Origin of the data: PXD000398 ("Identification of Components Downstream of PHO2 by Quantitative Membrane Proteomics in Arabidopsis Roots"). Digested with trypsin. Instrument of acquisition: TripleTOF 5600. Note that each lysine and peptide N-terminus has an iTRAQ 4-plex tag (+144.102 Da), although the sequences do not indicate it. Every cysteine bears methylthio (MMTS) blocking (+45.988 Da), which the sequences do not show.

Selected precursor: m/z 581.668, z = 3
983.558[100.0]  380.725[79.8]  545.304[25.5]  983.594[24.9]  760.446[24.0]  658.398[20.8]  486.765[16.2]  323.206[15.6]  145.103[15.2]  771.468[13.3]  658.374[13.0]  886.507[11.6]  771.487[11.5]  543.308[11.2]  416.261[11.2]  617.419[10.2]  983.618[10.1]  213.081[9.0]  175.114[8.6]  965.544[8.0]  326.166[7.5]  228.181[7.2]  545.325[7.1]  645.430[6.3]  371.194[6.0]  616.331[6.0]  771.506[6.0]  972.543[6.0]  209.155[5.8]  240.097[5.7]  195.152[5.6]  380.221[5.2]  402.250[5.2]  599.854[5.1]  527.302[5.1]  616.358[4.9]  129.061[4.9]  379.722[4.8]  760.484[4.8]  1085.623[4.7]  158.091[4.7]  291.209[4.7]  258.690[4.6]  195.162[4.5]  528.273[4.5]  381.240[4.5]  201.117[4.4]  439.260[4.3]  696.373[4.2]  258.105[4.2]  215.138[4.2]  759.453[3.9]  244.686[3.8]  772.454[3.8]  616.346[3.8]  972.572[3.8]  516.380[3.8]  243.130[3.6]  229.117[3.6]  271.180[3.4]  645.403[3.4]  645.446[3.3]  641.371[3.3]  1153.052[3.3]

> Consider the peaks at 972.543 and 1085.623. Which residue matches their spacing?
The gap amounts to 113.080; the matching residue is leucine or isoleucine (L/I) at residue mass 113.084.

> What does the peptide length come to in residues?
12 residues.

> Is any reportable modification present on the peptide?
No, none.

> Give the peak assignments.
416.261 is y3 +QIR; 545.304 is y4 +E; 658.398 is y5 +L; 771.468 is y6 +L; 886.507 is y7 +D; 983.558 is y8 +P; 209.155 is b1^2 +K; 516.380 is b2 +V; 258.690 is b2^2; 645.430 is b3 +E; 760.446 is b4 +D; 380.725 is b4^2; 972.543 is b6 +PD; 486.765 is b6^2; 1085.623 is b7 +L; 543.308 is b7^2; 599.854 is b8^2 +L; 158.091 is y1-NH3; 271.180 is y2-NH3; 527.302 is y4-H2O; 528.273 is y4-NH3; 641.371 is y5-NH3; 965.544 is y8-H2O; 617.419 is a3; 229.117 is internal VE; 371.194 is internal LEQ

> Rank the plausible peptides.
  KVEDPDLLEQIR (confidence 0.99)